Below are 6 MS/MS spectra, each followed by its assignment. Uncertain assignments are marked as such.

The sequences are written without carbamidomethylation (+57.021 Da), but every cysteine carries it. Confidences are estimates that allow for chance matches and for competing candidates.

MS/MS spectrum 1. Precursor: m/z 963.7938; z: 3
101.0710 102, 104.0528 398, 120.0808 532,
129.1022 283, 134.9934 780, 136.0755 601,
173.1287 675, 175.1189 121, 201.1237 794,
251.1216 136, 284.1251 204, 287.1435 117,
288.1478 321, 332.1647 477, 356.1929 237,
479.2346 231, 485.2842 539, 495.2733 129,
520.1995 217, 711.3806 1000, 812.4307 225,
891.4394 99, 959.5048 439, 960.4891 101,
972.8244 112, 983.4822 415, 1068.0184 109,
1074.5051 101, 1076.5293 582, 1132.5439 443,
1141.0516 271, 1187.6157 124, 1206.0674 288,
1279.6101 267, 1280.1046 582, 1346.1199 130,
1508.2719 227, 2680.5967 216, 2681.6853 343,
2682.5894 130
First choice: SLMFMQWGQLLDHDLDFTPEPAARA
Match confidence: probable
Calculated monoisotopic mass: 2888.3626 Da
Precursor error: -1.0 ppm
Species: Homo sapiens
Fragment matches: 101.0710 [Imm-Q], 104.0528 [Imm-M], 120.0808 [Imm-F], 173.1287 [a(2)], 201.1237 [b(2)], 332.1647 [b(3)], 356.1929 [y(7)(2+)], 479.2346 [b(4)], 485.2842 [y(5)], 711.3806 [y(7)], 812.4307 [y(8)], 959.5048 [y(9)], 983.4822 [y(18)(2+)], 1068.0184 [y(19)-NH3(2+)], 1076.5293 [y(19)(2+)], 1187.6157 [y(11)], 1206.0674 [y(21)(2+)], 1279.6101 [y(22)(2+)], 1280.1046 [y(22)(2+)+i]

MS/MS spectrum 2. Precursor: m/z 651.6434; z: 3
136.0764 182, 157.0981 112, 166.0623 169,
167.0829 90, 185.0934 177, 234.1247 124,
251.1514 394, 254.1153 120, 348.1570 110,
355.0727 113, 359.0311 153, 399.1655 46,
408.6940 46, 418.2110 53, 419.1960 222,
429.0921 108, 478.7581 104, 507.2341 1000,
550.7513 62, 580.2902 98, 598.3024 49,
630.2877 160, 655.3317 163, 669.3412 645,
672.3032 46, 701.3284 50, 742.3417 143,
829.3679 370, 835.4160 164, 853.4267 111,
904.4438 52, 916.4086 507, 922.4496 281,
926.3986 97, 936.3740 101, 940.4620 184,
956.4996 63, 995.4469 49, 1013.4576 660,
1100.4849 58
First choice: IHPSYAPSSPSSSNSGSYK
Match confidence: probable
Calculated monoisotopic mass: 1951.8912 Da
Precursor error: +8.8 ppm
Species: Homo sapiens
Fragment matches: 136.0764 [Imm-Y], 157.0981 [internal-PS-CO], 167.0829 [internal-PS-H2O], 185.0934 [internal-PS], 251.1514 [b(2)], 348.1570 [internal-PSY], 418.2110 [b(8)-H2O(2+)], 419.1960 [internal-PSYA], 507.2341 [y(10)(2+)], 550.7513 [y(11)(2+)], 580.2902 [b(5)-H2O], 598.3024 [b(5)], 669.3412 [b(6)], 742.3417 [y(7)], 829.3679 [y(8)], 835.4160 [b(8)-H2O], 853.4267 [b(8)], 916.4086 [y(9)], 922.4496 [b(9)-H2O], 940.4620 [b(9)], 995.4469 [y(10)-H2O], 1013.4576 [y(10)], 1100.4849 [y(11)]

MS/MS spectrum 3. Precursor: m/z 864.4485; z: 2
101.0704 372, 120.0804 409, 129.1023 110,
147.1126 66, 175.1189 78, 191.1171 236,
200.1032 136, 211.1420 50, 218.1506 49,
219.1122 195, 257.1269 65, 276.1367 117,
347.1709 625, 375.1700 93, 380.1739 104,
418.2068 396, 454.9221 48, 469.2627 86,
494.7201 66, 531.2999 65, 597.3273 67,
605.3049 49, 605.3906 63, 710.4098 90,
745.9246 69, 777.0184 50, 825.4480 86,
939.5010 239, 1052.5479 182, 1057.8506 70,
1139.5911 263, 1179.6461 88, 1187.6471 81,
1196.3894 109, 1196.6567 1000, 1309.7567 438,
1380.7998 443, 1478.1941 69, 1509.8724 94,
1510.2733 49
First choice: AFQALGSLNDLQFFR picked at isotope +1
Match confidence: probable
Calculated monoisotopic mass: 1725.8839 Da
Species: Homo sapiens
Fragment matches: 101.0704 [Imm-Q], 120.0804 [Imm-F], 175.1189 [y(1)], 191.1171 [a(2)], 219.1122 [b(2)], 347.1709 [b(3)], 418.2068 [b(4)], 469.2627 [y(3)], 531.2999 [b(5)], 710.4098 [y(5)], 1052.5479 [y(8)], 1139.5911 [y(9)]

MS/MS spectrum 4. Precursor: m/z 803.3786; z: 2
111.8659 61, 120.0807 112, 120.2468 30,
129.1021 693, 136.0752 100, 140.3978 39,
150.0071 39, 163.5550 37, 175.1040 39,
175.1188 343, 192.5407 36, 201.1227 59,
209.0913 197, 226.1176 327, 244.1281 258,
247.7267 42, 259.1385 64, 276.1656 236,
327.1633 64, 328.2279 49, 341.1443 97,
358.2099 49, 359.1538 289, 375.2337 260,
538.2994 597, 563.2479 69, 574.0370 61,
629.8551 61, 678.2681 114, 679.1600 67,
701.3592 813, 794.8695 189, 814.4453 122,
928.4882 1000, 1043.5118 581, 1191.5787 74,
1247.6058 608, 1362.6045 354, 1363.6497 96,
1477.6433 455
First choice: KDDGFDNLYYVTR
Match confidence: confident
Calculated monoisotopic mass: 1604.7471 Da
Precursor error: -2.8 ppm
Species: Homo sapiens
Fragment matches: 120.0807 [Imm-F], 136.0752 [Imm-Y], 175.1188 [y(1)], 201.1227 [internal-VT], 226.1176 [b(2)-H2O], 244.1281 [b(2)], 259.1385 [y(2)-NH3], 276.1656 [y(2)], 341.1443 [b(3)-H2O], 358.2099 [y(3)-NH3], 359.1538 [b(3)], 375.2337 [y(3)], 538.2994 [y(4)], 563.2479 [b(5)], 678.2681 [b(6)], 701.3592 [y(5)], 794.8695 [parent-NH3(2+)], 814.4453 [y(6)], 928.4882 [y(7)], 1043.5118 [y(8)], 1247.6058 [y(10)], 1477.6433 [y(12)]

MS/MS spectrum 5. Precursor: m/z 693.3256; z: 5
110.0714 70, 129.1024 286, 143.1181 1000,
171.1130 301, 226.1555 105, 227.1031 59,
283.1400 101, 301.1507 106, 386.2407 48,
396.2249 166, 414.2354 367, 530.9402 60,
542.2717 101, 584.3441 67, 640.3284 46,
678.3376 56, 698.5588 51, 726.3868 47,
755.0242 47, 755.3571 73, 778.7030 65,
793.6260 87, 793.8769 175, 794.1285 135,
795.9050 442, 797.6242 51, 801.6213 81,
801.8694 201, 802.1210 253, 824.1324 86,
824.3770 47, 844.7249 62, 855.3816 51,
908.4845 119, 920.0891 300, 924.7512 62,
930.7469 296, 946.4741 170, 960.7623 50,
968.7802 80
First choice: (+42.01)-AVDSGNDVTDIADDGCPKPPEIAHGYVEHSVR
Match confidence: probable
Calculated monoisotopic mass: 3461.5794 Da
Precursor error: +3.5 ppm
Species: Homo sapiens
Fragment matches: 110.0714 [Imm-H], 530.9402 [y(14)(3+)], 542.2717 [y(9)(2+)], 678.3376 [y(18)(3+)], 726.3868 [y(6)], 755.0242 [y(20)(3+)], 755.3571 [y(20)(3+)+i], 778.7030 [y(21)(3+)], 795.9050 [y(14)(2+)], 908.4845 [y(16)(2+)], 946.4741 [y(8)]

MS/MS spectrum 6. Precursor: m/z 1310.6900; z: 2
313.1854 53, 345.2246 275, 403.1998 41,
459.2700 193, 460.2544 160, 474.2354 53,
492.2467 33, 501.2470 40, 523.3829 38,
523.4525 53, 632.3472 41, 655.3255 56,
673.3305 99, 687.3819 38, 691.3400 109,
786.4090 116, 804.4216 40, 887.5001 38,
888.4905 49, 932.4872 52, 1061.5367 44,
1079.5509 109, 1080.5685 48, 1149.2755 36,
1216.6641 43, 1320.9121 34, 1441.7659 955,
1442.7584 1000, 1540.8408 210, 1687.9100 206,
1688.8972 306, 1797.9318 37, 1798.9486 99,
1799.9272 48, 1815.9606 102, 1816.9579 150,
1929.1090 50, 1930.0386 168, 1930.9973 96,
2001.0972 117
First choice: TATFAQALQFVPETQVSLLDN(+0.98)GLR
Match confidence: possible
Could also be: TATFAQALQFVPETQ(+0.98)VSLLDNGLR, possible
Species: Homo sapiens
Fragment matches (top candidate): 345.2246 [y(3)], 403.1998 [b(4)-H2O], 460.2544 [y(4)], 474.2354 [b(5)-H2O], 492.2467 [b(5)], 673.3305 [b(7)-H2O], 691.3400 [b(7)], 786.4090 [b(8)-H2O], 804.4216 [b(8)], 888.4905 [y(8)], 932.4872 [b(9)], 1061.5367 [b(10)-H2O], 1079.5509 [b(10)], 1216.6641 [y(11)], 1442.7584 [y(13)], 1688.8972 [y(15)], 1798.9486 [y(16)-H2O], 1799.9272 [y(16)-NH3], 1816.9579 [y(16)], 1930.0386 [y(17)], 2001.0972 [y(18)]

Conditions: Sample source (organism): Homo sapiens. Which fragmentation method? HCD.